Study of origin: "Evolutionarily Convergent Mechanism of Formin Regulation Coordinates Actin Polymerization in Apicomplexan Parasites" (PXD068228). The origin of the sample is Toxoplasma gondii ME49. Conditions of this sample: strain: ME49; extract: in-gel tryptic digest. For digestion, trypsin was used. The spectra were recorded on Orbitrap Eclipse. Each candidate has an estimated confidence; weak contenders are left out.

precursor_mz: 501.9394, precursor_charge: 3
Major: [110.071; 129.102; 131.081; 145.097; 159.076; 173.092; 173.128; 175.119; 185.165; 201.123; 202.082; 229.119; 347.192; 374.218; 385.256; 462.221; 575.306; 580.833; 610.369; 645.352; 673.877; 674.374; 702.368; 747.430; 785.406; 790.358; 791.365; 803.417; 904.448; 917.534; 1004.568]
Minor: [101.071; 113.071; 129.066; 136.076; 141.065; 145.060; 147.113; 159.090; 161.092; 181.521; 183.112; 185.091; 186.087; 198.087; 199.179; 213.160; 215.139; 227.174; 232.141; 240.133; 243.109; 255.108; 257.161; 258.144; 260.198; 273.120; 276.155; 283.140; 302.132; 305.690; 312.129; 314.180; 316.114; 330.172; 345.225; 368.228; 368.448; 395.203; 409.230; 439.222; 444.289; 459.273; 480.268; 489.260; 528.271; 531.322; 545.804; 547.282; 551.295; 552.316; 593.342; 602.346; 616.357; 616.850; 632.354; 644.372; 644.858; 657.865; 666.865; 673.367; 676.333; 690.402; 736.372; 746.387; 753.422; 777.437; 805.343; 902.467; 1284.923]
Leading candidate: ASGGAGVSGIHPQPLR, near certain
Modifications: none
Elemental formula: C64H106N22O20
Monoisotopic mass: 1502.7954 Da
Error: +0.7 ppm
Matched intensity: 35%
Backbone bonds with an ion: 12 of 15
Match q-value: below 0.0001
Protein: RNA recognition motif-containing protein (TGME49_320100, A0A125YP27)
Location: 1037-1052
Organism: Toxoplasma gondii
Precursor neutral mass: 1502.796 Da
Order not fixed by the main ion series: A1-S2, G9-I10, P14-L15
Ion assignments:
mz,ion
175.12,y1
385.26,y3
257.16,y4++
610.37,y5
305.69,y5++
747.43,y6
374.22,y6++
917.53,y8
459.27,y8++
1004.57,y9
552.32,y10++
580.83,y11++
616.36,y12++
644.86,y13++
673.37,y14++
159.08,b2
273.12,b4
368.23,y3-NH3
593.34,y5-NH3
141.07,b2-H2O
198.09,b3-H2O
255.11,b4-H2O
131.08,a2
186.09,GGA internal
202.08,SGG internal
240.13,SGI-H2O internal
243.11,GGAG internal
258.14,SGI internal
395.20,SGIH internal
101.07,Q immonium
110.07,H immonium
Looks chimeric with: TVEVLDAEK, charge 2, m/z 502.27; its peaks: y1 147.11, b2 201.12, y2 276.16, y3 347.19, y4 462.22, y5 575.31, y6 674.37, y7 803.42